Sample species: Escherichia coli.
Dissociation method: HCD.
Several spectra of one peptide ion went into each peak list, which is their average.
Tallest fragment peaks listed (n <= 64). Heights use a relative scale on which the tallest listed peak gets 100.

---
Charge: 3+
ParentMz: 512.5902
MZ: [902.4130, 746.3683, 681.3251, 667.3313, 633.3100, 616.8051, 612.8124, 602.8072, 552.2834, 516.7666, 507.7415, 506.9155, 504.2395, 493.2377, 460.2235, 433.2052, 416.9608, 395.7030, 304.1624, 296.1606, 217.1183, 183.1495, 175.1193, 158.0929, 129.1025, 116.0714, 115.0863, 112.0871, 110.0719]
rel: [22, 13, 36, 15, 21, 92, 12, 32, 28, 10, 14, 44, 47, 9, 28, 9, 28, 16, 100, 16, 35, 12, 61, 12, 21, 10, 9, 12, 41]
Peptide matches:
- NRYRAEELAEER, probability 99%
Mods: none; Elemental formula: C63H102N22O23; Intensity explained: 68%; Protein match: ATP-dependent protease ATPase subunit HslU (hslU, P0A6H5); Organism: Escherichia coli; Order not fixed by the main ion series: N1-R2, Y3-E6
Marked peaks: [(112.0871, "imm. R-NH3"), (158.0929, "y1-NH3"), (175.1193, "y1"), (304.1624, "y2"), (395.7030, "b6^2"), (433.2052, "y3"), (460.2235, "b7^2"), (504.2395, "y4"), (506.9155, "parent-NH3^3"), (516.7666, "b8^2"), (552.2834, "b9^2"), (616.8051, "b10^2"), (633.3100, "y10^2"), (681.3251, "b11^2"), (746.3683, "y6"), (902.4130, "b7-NH3")]